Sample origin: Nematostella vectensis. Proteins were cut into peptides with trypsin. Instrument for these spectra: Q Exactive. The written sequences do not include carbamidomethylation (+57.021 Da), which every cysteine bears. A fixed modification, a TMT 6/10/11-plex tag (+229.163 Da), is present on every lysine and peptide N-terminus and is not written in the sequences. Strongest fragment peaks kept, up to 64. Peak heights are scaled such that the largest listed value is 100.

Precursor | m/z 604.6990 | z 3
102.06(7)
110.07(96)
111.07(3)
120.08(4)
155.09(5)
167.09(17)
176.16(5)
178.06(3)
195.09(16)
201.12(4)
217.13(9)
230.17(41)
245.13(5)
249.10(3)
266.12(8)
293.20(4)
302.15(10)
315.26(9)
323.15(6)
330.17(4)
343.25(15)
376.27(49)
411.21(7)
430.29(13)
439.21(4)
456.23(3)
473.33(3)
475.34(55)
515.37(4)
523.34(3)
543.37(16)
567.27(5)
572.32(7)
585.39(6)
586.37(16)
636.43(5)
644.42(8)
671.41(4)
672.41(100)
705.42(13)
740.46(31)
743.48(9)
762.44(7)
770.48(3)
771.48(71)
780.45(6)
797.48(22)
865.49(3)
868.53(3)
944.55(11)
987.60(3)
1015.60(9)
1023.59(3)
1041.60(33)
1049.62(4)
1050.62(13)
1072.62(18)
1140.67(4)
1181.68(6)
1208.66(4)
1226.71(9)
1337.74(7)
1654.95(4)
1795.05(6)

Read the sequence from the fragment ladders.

At charge 3+, a precursor m/z of 604.6990 gives a neutral mass of 1811.075 Da.

y series | from C-terminus | start H2O + H+ (19.018):
y1 376.27: +357.25 = K(+229.16)
y2 475.34: +99.07 = V
y4 740.46: +265.12 = a gap, perhaps H + Q
y5 797.48: +57.02 = G
y6 944.55: +147.07 = F
y7 1041.60: +97.05 = P
y8 1140.67: +99.07 = V
The whole peptide (MH+) lies 671.41 above the last y ion, matching an unassigned stretch

Reading the b ions from the N-terminus, with a proton (1.007) as the start:
b1 343.25: +342.24 = L/I with the terminal +229.16
b2 430.29: +87.04 = S
b3 543.37: +113.08 = L/I
b4 672.41: +129.04 = E
b5 771.48: +99.07 = V
b6 868.53: +97.05 = P
b7 1015.60: +147.07 = F
b8 1072.62: +57.02 = G
b10 1337.74: +265.12 = a gap, perhaps H + Q
The last b ion falls 456.33 short of MH+ minus water, which corresponds to a gap, perhaps K(+229.16) + V

Together the steps give LSLEVPFG<265.12>VK, with each open stretch written as its mass. Any L could be I.

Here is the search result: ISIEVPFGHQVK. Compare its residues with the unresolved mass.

HQ weighs 265.117, for the gap of 265.12.
The peptide's calculated mass is 1811.071 Da.

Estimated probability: 99%
Fragment ions:
672.41  b4+
110.07  Imm-H
771.48  b5+
475.34  y2+
376.27  y1+
230.17  cleaved tag
1041.60  y7+
740.46  y4+
797.48  y5+
1072.62  b8+
167.09  internal GH-CO
195.09  internal GH
543.37  b3+
586.37  y3-NH3+
343.25  b1+
430.29  b2+
944.55  y6+
302.15  internal PFG
315.26  a1+
217.13  internal PF-CO
743.48  a5+
1015.60  b7+
644.42  a4+
266.12  internal HQ
1337.74  b10+
102.06  Imm-E
323.15  internal GHQ
780.45  y5-NH3+
585.39  y3-H2O+
567.27  internal PFGHQ
245.13  internal PF
120.08  Imm-F
1140.67  y8+
201.12  internal SI
515.37  a3+
330.17  internal SIE
439.21  internal PFGH
111.07  Imm-H M+1
987.60  a7+
868.53  b6+